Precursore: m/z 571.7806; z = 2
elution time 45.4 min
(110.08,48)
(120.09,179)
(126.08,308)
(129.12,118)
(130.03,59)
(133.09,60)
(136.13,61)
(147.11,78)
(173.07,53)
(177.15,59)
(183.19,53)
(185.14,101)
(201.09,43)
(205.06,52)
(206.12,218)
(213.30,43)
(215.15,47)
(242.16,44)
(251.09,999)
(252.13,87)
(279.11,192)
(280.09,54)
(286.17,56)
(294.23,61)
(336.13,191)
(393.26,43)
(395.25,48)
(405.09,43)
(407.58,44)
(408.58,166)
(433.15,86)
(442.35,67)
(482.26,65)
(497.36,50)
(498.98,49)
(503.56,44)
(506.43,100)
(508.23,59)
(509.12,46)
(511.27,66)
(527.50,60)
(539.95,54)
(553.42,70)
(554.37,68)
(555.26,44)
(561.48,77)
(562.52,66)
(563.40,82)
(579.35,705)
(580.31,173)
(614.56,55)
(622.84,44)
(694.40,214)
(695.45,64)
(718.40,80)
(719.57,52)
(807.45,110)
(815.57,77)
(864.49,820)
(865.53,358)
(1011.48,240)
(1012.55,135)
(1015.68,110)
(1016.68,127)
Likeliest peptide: MFGLDPSTFK
Est. probability: 99%
Mods: none
Formula: C53H79N11O15S
Theoretical neutral mass: 1141.5478 Da
Error: -1.0 ppm
Intensity explained: 61%
Protein: Uncharacterized protein (Ccel_0835, B8I8H9)
Protein positions: 52-61
Protein's organism: Ruminiclostridium cellulolyticum
Annotated peaks:
(110.08,48) = ?
(120.09,179) = F immonium
(126.08,308) = ?
(129.12,118) = y1-H2O
(130.03,59) = ?
(133.09,60) = ?
(136.13,61) = ?
(147.11,78) = y1
(173.07,53) = ?
(177.15,59) = ?
(183.19,53) = ?
(185.14,101) = ?
(201.09,43) = ?
(205.06,52) = ?
(206.12,218) = ?
(213.30,43) = ?
(215.15,47) = ?
(242.16,44) = ?
(251.09,999) = a2
(252.13,87) = ?
(279.11,192) = b2
(280.09,54) = ?
(286.17,56) = ?
(294.23,61) = y2
(336.13,191) = b3
(393.26,43) = ?
(395.25,48) = y3
(405.09,43) = ?
(407.58,44) = ?
(408.58,166) = ?
(433.15,86) = y8 2+
(442.35,67) = ?
(482.26,65) = y4
(497.36,50) = ?
(498.98,49) = ?
(503.56,44) = ?
(506.43,100) = y9 2+
(508.23,59) = ?
(509.12,46) = ?
(511.27,66) = ?
(527.50,60) = ?
(539.95,54) = ?
(553.42,70) = ?
(554.37,68) = ?
(555.26,44) = ?
(561.48,77) = ?
(562.52,66) = ?
(563.40,82) = ?
(579.35,705) = y5
(580.31,173) = y5 M+1
(614.56,55) = ?
(622.84,44) = ?
(694.40,214) = y6
(695.45,64) = y6 M+1
(718.40,80) = ?
(719.57,52) = ?
(807.45,110) = y7
(815.57,77) = ?
(864.49,820) = y8
(865.53,358) = y8 M+1
(1011.48,240) = y9
(1012.55,135) = y9 M+1
(1015.68,110) = ?
(1016.68,127) = ?

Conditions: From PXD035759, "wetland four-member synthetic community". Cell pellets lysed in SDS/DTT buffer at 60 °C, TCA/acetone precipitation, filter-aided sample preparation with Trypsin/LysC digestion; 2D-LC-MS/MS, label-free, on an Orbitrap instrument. Sample conditions: organism: Ruminiclostridium cellulolyticum + Desulfovibrio vulgaris + Methanospirillum hungatei + Methanosaeta concilii; strain: H10 + Hildenborough + JF-1 + GP6; material: cells (quad-culture cell pellet); medium: modified VM medium with 10 g/L cellulose. Peptides were produced with trypsin as the protease. Spectra were acquired by HCD fragmentation; the instrument was LTQ Orbitrap Elite. Fragment tolerance: 0.5 m/z.